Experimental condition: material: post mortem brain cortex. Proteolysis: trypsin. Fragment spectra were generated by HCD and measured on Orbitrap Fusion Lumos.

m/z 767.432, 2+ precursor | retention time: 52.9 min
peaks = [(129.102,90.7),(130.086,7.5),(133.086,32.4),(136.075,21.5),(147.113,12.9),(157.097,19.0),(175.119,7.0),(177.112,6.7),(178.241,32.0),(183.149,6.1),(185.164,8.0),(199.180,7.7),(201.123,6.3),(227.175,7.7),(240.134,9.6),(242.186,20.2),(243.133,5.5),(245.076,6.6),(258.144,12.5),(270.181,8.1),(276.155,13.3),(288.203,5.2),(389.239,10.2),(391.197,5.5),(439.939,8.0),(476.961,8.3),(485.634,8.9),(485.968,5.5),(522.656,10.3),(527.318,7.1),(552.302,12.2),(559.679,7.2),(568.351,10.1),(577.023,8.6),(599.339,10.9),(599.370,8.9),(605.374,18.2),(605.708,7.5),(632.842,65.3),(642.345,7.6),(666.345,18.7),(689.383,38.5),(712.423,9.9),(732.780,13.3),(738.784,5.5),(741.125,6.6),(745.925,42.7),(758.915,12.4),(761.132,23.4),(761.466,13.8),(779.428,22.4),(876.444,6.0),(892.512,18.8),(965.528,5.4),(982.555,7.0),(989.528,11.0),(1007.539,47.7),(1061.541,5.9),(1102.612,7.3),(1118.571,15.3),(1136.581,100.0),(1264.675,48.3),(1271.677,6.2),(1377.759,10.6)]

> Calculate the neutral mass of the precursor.
By the relation M = (m/z − 1.00728) × 2, M is 1532.849 Da.

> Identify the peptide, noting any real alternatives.
[+43.0058]-ILKEDILNYLEK
Confidence in the match: 90%

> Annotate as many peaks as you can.
147.113 (y1); 276.155 (y2); 389.239 (y3); 552.302 (y4); 666.345 (y5); 779.428 (y6); 892.512 (y7); 1007.539 (y8); 1136.581 (y9); 1264.675 (y10); 632.842 (y10(2+)); 1377.759 (y11); 689.383 (y11(2+)); 157.097 (b1); 270.181 (b2); 527.318 (b4); 642.345 (b5); 982.555 (b8); 130.086 (y1-17); 258.144 (y2-18); 989.528 (y8-18); 1118.571 (y9-18); 965.528 (b8-17); 129.102 (a1); 242.186 (a2); 758.915 (precursor-17(2+)); 199.180 (int IL-28); 227.175 (int IL); 243.133 (int LE); 245.076 (int ED); 391.197 (int LNY); 136.075 (Y immonium)

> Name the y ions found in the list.
y1, y2, y3, y4, y5, y6, y7, y8, y9, y10 and y11.

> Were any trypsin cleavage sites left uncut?
1 missed: after K3.

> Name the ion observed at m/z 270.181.
Ion: b2. m/z: 270.181. Corresponds to the first 2 residues (IL), charge 1+.